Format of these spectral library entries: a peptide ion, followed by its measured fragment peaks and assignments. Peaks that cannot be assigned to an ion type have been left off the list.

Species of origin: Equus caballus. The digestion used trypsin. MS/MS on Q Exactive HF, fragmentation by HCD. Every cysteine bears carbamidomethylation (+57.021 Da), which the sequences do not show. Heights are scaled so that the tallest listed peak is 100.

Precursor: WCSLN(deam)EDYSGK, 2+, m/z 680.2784
147.11	8	y_1
159.09	100	imm W
204.13	14	y_2
291.17	25	y_3
319.12	13	a_2
347.12	15	b_2
360.10	6	int(N(deam)ED)
434.15	5	b_3
454.23	17	y_4
569.26	13	y_5
698.30	11	y_6
813.33	30	y_7
926.41	10	y_8
1013.45	25	y_9
Confidence: 99%